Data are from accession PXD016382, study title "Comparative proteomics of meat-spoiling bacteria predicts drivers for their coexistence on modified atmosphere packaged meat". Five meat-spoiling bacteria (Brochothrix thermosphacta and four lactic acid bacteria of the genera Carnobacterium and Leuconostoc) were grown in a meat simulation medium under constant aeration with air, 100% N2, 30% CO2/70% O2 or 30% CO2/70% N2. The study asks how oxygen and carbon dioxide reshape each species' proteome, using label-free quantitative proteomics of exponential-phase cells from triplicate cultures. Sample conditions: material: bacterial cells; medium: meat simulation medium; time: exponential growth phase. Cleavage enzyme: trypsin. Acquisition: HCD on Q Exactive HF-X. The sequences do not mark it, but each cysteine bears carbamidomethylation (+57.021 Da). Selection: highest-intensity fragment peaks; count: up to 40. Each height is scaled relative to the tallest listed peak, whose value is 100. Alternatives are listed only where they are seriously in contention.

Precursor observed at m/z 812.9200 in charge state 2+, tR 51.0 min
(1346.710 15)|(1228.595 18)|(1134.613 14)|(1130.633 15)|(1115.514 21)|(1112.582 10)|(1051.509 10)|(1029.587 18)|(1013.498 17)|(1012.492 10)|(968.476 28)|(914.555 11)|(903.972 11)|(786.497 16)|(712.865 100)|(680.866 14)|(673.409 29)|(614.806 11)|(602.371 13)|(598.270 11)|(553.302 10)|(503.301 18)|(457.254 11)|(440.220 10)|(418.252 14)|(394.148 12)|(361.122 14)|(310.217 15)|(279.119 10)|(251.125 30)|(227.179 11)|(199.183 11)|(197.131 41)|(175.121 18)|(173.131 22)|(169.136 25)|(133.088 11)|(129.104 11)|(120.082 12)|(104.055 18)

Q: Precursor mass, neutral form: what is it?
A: Mass (neutral) 1623.825 Da, computed as (m/z − 1.00728) × 2.

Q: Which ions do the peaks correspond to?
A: 175.121 y1 +R; 503.301 y4 +NTI; 602.371 y5 +V; 673.409 y6 +A; 786.497 y7 +L; 914.555 y8 +Q; 1029.587 y9 +D; 1130.633 y10 +T; 1346.710 y12 +DT; 279.119 b2 +MF; 394.148 b3 +D; 251.125 a2; 104.055 immonium M; 120.082 immonium F

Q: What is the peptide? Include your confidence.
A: MFDTTDQLAVNTIR
How sure: good, 90%

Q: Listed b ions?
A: b2 and b3.

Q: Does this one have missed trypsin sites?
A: There are none.